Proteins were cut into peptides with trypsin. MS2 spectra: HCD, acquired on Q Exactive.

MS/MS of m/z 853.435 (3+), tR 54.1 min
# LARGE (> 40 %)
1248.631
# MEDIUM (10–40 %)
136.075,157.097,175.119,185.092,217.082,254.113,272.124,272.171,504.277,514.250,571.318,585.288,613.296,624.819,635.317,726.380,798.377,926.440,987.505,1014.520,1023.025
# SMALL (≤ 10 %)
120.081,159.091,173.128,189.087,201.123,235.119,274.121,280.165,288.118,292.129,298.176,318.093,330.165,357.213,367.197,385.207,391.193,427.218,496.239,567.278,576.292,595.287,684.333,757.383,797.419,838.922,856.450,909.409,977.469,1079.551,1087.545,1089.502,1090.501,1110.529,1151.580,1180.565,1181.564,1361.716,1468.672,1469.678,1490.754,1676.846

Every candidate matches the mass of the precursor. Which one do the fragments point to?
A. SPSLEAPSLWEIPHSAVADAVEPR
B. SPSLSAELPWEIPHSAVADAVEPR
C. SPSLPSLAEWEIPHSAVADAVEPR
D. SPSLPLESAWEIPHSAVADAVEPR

SPSLEAPSLWEIPHSAVADAVEPR, option A. Per candidate, the matched b and y ions number 23 for A, 19 for B, 19 for C and 19 for D.

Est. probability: 99%
Annotation: a2 at 157.097 | W immonium at 159.091 | int SL-CO at 173.128 | y1 at 175.119 | b2 at 185.092 | int SL at 201.123 | int PH at 235.119 | b3-H2O at 254.113 | b3 at 272.124 | y2 at 272.171 | int PSL-H2O at 280.165 | int PSL at 298.176 | int SLE at 330.165 | a4 at 357.213 | b4-H2O at 367.197 | b4 at 385.207 | int PSLE at 427.218 | b5-H2O at 496.239 | b5 at 514.250 | b6-H2O at 567.278 | y5 at 571.318 | y11^2 at 576.292 | b6 at 585.288 | int PSLWE at 613.296 | y12^2 at 624.819 | int PSLWEI at 726.380 | y7 at 757.383 | y15^2 at 838.922 | y8 at 856.450 | y18^2 at 987.505 | y10 at 1014.520 | y19^2 at 1023.025 | b21^2 at 1079.551 | y20^2 at 1087.545 | y11 at 1151.580 | y12 at 1248.631 | y13 at 1361.716 | y14 at 1490.754 | y15 at 1676.846